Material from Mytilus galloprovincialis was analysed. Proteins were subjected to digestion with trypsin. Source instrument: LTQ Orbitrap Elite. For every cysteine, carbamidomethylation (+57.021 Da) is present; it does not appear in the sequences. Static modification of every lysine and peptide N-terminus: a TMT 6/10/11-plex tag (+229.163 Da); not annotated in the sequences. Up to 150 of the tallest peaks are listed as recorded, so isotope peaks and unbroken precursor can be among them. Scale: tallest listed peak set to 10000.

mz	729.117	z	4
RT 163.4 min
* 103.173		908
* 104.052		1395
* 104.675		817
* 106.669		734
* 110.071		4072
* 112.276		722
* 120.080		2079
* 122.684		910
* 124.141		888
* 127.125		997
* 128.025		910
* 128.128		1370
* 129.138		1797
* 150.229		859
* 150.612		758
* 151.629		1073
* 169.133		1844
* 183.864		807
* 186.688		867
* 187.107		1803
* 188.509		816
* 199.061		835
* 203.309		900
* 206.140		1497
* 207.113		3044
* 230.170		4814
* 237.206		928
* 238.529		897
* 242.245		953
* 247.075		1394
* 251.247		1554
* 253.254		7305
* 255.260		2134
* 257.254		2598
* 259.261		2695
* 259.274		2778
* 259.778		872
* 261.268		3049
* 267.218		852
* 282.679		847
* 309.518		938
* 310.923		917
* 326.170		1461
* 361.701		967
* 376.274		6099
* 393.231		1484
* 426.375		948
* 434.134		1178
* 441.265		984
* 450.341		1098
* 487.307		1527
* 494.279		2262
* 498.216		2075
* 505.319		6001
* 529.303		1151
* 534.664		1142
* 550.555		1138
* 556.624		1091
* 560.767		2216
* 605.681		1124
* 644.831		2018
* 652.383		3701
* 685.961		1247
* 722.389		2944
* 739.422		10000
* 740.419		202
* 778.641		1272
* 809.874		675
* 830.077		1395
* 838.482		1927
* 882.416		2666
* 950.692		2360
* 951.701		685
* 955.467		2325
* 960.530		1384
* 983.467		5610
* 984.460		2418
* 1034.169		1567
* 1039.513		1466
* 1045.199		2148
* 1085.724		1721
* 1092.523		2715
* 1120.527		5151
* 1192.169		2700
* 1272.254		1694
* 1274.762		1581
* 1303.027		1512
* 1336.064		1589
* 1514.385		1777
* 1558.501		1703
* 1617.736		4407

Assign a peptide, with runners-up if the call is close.
YTIDCTHPVEDGIMDVVSFEK [99%]

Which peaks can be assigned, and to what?
y4 = 739.422; y1 = 376.274; y2 = 505.319; b6 = 983.467; b7 = 1120.527; tag ion = 230.170; b12 = 1617.736; H immonium = 110.071; y3 = 652.383; b4 = 722.389; a7 = 1092.523; b5 = 882.416; a6 = 955.467; b2 = 494.279; b7++ = 560.767; F immonium = 120.080; int. PVEDG = 498.216; y5 = 838.482; reporter ion = 129.138; y2-H2O = 487.307; b1 = 393.231; int. PVE = 326.170; M immonium = 104.052; reporter ion = 128.128; reporter ion = 127.125; y4-NH3++ = 361.701; y4 isotope = 740.419

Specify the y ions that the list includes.
y1, y2, y3, y4 and y5.

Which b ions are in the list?
b1, b2, b4, b5, b6, b7 and b12.

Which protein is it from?
Large ribosomal subunit protein eL22 (MGAL_10B090182, A0A8B6F9E7), residues 27 to 47.

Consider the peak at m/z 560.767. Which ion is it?
m/z 560.767 is labelled b7++, which refers to the first 7 residues (YTIDCTH), charge 2+.